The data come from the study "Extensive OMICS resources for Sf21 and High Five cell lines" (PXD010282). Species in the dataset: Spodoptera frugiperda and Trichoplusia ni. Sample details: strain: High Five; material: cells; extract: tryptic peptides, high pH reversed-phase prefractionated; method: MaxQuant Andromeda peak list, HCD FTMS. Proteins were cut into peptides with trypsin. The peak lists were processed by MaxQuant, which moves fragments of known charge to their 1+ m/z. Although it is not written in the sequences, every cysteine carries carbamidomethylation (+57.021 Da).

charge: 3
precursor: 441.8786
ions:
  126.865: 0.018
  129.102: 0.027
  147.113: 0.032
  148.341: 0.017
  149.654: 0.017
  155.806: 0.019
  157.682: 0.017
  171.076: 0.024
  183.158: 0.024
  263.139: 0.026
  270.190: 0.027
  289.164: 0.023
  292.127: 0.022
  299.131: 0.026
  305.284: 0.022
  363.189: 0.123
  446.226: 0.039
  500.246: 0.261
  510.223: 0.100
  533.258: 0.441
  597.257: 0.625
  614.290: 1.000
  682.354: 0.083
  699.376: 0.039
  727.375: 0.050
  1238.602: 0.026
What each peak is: 147.113 [y1], 363.189 [y3], 510.223 [y4], 597.257 [y5], 299.131 [y5++], 270.190 [b2], 500.246 [b4], 614.290 [b5], 727.375 [b6], 129.102 [y1-H2O], 446.226 [y4-CH4SO], 533.258 [y5-CH4SO], 699.376 [a6]
Likeliest peptide: LRDDNISM(ox)SEK, near certain
Molecular formula: C52H90N16O22S | Precursor mass error: +0.3 ppm | Explained intensity: 89% | Cleavages seen: 7 of 10 | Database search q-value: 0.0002